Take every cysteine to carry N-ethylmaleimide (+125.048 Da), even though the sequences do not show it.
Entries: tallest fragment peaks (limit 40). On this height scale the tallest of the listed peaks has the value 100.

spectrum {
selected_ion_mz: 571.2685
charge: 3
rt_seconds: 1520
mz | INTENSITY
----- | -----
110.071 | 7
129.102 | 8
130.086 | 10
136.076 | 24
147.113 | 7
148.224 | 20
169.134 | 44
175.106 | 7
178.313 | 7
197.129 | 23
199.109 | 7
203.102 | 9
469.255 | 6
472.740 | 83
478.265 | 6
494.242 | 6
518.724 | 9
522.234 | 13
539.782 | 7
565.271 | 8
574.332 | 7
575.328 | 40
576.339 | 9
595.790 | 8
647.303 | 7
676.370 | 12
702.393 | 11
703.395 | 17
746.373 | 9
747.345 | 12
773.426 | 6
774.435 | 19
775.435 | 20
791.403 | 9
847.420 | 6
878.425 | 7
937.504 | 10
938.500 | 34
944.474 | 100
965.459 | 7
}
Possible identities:
* PDTHAPGASSDTPPAYK, probability 99%
Modified residues: none; Elemental formula: C74H110N20O27; Theoretical neutral mass: 1710.7849 Da; Bonds covered: 8 of 16; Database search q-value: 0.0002; Organism: Rhodotorula toruloides; Residues whose order the peaks leave open: P1-A5, P6-A8, P14-Y16
Interpreted peaks: 110.071 = Imm-H, 129.102 = y1-H2O, 130.086 = y1-NH3, 136.076 = Imm-Y, 147.113 = y1, 478.265 = y4, 518.724 = b11 2+, 522.234 = b5, 565.271 = parent-H2O 3+, 575.328 = y5, 595.790 = y12 2+, 676.370 = y6, 747.345 = b8, 791.403 = y7, 878.425 = y8, 965.459 = y9

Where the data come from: Species in the dataset: Yarrowia lipolytica and Rhodotorula toruloides. Recorded for this sample: strain: IFO0880; material: cells; method: label-free data-dependent acquisition, Orbitrap Fusion Lumos. enzyme=trypsin. For these spectra the fragmentation method was HCD.